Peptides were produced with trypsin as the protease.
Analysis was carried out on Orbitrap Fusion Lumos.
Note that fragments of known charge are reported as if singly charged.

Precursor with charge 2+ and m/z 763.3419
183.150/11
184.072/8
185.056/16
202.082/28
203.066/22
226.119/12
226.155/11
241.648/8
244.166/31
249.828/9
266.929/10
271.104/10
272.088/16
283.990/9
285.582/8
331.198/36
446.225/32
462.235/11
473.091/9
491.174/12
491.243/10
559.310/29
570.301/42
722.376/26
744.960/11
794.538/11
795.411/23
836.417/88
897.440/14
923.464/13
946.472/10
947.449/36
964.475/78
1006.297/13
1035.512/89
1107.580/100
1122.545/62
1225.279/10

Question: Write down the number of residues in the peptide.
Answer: Number of residues: 14.

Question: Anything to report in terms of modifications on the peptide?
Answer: No.

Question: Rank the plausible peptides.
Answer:
  DSSNSAQNYLDSPK (99%)

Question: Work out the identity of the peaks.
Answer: internal-SN-H2O at 184.072; b2-H2O at 185.056; internal-SN at 202.082; b2 at 203.066; y2-H2O at 226.155; y2 at 244.166; b3-H2O at 272.088; y3 at 331.198; y4 at 446.225; b5 at 491.174; y5 at 559.310; y6 at 722.376; y7 at 836.417; y8-H2O at 946.472; y8-NH3 at 947.449; y8 at 964.475; y9 at 1035.512; y10 at 1122.545

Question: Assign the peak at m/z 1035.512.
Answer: Ion y9 is the peak at m/z 1035.512: the last 9 residues (AQNYLDSPK), charge 1+.

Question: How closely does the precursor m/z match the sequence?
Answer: Compared with the calculated m/z (763.3419), the error amounts to 0.0 ppm.